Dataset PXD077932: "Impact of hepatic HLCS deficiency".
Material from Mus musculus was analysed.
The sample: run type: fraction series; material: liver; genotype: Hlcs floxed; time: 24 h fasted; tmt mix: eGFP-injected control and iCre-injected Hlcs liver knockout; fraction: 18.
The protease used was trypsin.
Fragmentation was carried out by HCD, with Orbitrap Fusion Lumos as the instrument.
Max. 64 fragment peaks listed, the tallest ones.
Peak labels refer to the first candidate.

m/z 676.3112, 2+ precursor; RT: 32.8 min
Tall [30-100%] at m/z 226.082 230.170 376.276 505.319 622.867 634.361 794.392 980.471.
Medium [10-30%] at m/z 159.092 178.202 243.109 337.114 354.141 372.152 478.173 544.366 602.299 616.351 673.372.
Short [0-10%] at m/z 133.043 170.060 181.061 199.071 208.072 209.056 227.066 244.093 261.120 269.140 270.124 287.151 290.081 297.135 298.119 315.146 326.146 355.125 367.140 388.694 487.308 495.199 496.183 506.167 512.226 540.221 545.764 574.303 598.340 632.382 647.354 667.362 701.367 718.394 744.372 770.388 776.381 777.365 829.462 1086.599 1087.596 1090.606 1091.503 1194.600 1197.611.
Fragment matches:
mz,ion
376.28,y1 +K(+229.16)
505.32,y2 +E
634.36,y3 +E
794.39,y4 +C(+57.02)
980.47,y5 +W
244.09,b2 +EN
372.15,b3 +Q
487.31,y2-H2O
616.35,y3-H2O
776.38,y4-H2O
777.37,y4-NH3
388.69,y4-H2O++
1091.50,y6-NH3
545.76,y6-H2O++
226.08,b2-H2O
227.07,b2-NH3
354.14,b3-H2O
355.13,b3-NH3
540.22,b4-H2O
243.11,int. NQ
287.15,int. QW-CO
290.08,int. C(+57.02)E
315.15,int. QW
133.04,immonium C(cam)
159.09,immonium W
230.17,intact tag
Best candidate: ENQWC(+57.02)EEK(+229.16)
How sure: very high
PTMs: carbamidomethylation on C5 and a TMT 6/10/11-plex tag on K8
Elemental formula: C54[13C]4H87N14[15N]O20S
Theoretical neutral mass: 1350.6077 Da
Error: +0.1 ppm
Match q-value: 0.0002
Source protein: S-phase kinase-associated protein 1 (Skp1, Q9WTX5)
Location: 156-163
Order not shown by the fragments: E1-N2